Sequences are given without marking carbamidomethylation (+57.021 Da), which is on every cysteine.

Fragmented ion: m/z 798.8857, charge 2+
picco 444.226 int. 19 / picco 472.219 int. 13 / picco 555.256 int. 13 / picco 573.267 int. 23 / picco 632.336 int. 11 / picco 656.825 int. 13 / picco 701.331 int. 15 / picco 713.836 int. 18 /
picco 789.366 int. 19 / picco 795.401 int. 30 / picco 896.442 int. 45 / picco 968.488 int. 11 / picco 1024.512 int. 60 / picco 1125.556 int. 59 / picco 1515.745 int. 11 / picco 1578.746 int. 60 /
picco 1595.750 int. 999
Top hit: VADWTGATYQDK(hib)R [85%]; or none of these [15%]
Modified residues: hydroxyisobutyrylation on K12
Chemical formula: C70H105N19O24
Precursor mass error: -0.7 ppm
Intensity explained: 22%
Cleavages seen: 6 of 12
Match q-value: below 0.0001
Source protein: Eukaryotic translation initiation factor 3 subunit D (Eif3d, O70194)
Residues: 42-54
Species: Mus musculus
Observed mass: 1595.757 Da
Order not shown by the fragments: V1-A2, D3-W4, G6-A7, Q10-R13
Peak labels:
* 444.226 = a(4)
* 472.219 = b(4)
* 555.256 = b(5)-H2O
* 573.267 = b(5)
* 632.336 = y(4)
* 701.331 = b(7)
* 713.836 = y(11)²⁺
* 795.401 = y(5)
* 896.442 = y(6)
* 1024.512 = y(8)
* 1125.556 = y(9)

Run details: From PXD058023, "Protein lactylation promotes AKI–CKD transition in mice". Sample species: Mus musculus. The sample: material: kidney. The protease here was trypsin. Mass spectrometer used: timsTOF Pro. Fragments with a clear isotope pattern were recalculated as singly charged ions.